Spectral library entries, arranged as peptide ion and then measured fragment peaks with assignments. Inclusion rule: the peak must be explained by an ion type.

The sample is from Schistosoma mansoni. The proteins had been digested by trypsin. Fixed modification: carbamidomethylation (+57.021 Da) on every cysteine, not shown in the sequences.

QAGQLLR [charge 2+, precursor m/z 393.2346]
```text
• 84.045;19 = immonium Q-NH3
• 86.097;100 = immonium L/I
• 101.071;10 = a1
• 158.092;5 = y1-NH3
• 172.108;4 = a2
• 175.119;38 = y1
• 182.092;12 = b2-H2O
• 183.077;13 = b2-NH3
• 257.124;9 = b3
• 271.177;3 = y2-NH3
• 288.203;25 = y2
• 401.287;20 = y3
• 512.320;4 = y4-NH3
• 586.367;6 = y5
```
Confidence in the match: confident, 99%

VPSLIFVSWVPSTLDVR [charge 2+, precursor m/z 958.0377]
```text
• 157.098;2 = internal PS-CO
• 159.092;2 = immonium W
• 167.081;7 = internal PS-H2O
• 169.133;4 = a2
• 175.119;10 = y1
• 185.093;3 = internal PS
• 197.129;7 = b2
• 261.160;2 = internal IF
• 266.150;10 = b3-H2O
• 274.187;61 = y2
• 280.166;17 = internal PSL-H2O
• 284.161;10 = b3
• 298.176;27 = internal PSL
• 314.206;2 = internal SLI
• 369.250;13 = a4
• 379.234;10 = b4-H2O
• 397.244;16 = b4
• 411.260;25 = internal PSLI
• 482.334;14 = a5
• 510.330;11 = b5
• 558.329;9 = internal PSLIF
• 629.404;2 = a6
• 657.398;14 = b6
• 770.402;4 = y7-NH3
• 787.431;43 = y7
• 886.501;18 = y8
• 1072.579;30 = y9
• 1159.611;88 = y10
• 1258.676;54 = y11
• 1405.748;100 = y12
• 1518.820;30 = y13
```
Confidence in the match: confident, 99%